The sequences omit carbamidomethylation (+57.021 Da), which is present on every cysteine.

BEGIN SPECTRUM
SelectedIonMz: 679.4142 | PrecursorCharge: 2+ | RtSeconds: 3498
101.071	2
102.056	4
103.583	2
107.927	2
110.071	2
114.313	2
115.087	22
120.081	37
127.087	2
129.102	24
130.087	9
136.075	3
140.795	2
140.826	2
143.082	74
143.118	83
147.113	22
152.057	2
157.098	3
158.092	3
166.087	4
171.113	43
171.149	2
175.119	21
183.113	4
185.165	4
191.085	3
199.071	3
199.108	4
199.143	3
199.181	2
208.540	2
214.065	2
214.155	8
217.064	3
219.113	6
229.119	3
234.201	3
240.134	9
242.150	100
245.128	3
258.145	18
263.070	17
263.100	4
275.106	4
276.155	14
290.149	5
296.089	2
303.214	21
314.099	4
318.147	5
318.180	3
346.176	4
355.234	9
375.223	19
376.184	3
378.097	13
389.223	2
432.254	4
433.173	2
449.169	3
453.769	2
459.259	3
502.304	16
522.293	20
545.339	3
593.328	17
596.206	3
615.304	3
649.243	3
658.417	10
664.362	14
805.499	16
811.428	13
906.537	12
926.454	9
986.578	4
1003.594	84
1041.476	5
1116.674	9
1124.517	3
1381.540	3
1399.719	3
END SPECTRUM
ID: (+43.01)-VVLPTFILEKR (99%)
Modified residues: carbamylation on the N-terminus; Chemical formula: C64H108N16O16; Calculated monoisotopic mass: 1356.8129 Da
What each peak is:
102.056: imm E
115.087: a1
120.081: imm F
143.082: b1
158.092: y1-NH3
171.113: PT-CO internal
175.119: y1
199.108: PT internal
214.155: a2
240.134: EK-H2O internal
242.150: b2
258.145: EK internal
303.214: y2
346.176: PTF internal
355.234: b3
432.254: y3
453.769: y7^2+
459.259: LPTF internal
502.304: y8^2+
545.339: y4
658.417: y5
805.499: y6
906.537: y7
986.578: y8-NH3
1003.594: y8
1116.674: y9

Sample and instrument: The biological source of the sample is Homo sapiens. Sample conditions: material: lung tissue; clinical group: lung squamous cell carcinoma tumor; method: label-free LC-MS/MS, Q Exactive, basic reversed-phase fractionation; fraction: bRPLC fraction 04. The digest was prepared with trypsin. Ion dissociation was performed by HCD.